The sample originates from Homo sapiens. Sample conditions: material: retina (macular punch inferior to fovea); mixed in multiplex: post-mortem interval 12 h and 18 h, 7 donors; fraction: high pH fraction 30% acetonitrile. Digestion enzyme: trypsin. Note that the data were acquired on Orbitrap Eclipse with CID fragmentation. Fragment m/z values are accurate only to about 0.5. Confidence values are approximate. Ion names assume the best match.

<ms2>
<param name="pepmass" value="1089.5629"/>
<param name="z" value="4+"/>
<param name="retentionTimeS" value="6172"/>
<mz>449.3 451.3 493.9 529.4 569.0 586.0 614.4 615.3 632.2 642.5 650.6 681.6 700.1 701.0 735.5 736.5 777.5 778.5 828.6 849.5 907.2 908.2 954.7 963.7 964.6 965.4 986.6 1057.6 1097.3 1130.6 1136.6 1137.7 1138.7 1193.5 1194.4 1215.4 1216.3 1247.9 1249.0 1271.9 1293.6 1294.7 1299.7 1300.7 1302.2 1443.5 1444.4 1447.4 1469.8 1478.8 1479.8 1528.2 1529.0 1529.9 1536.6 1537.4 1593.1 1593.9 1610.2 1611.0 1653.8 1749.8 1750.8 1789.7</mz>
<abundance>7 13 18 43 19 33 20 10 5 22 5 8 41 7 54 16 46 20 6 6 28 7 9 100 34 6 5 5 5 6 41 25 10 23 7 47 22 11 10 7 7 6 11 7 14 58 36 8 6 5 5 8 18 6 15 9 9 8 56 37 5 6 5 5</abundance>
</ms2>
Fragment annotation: 451.3 [y1 +K(+304.21)], 614.4 [y2 +Y], 777.5 [y3 +Y], 1136.6 [y6 +PYV], 569.0 [y6^2], 1299.7 [y7 +Y], 650.6 [y7^2], 1215.4 [y17^2], 1271.9 [y18^2 +I], 1443.5 [y21^2 +PMD], 1478.8 [y22^2 +A], 1536.6 [y23^2 +D], 1593.1 [y24^2 +I], 986.6 [b7], 493.9 [b7^2], 1057.6 [b8 +A], 529.4 [b8^2], 586.0 [b9^2 +I], 700.1 [b11^2 +ID], 1469.8 [b12 +A], 735.5 [b12^2], 849.5 [b14^2 +PM], 907.2 [b15^2 +D], 963.7 [b16^2 +I], 1097.3 [b19^2 +PGL], 1528.2 [b26^2], 1610.2 [b27^2 +Y], 1789.7 [b30^2 +PYV], 954.7 [b16-H2O^2], 642.5 [b10^2 or a3], 615.3 [y2 iso1], 778.5 [y3 iso1], 1137.7 [y6 iso1], 1300.7 [y7 iso1]
Sequence: (+304.21)-HLDSSAAAIIDAPMDIPGLNLSQQEYYPYVYYK(+304.21) at M+1 [tentative, 60%]; or (+304.21)-HLDSSAAAIIDAPMDIPGLN(+0.98)LSQQEYYPYVYYK(+304.21) [doubtful, 20%]
Neutral mass: 4354.222 Da (M+1 peak)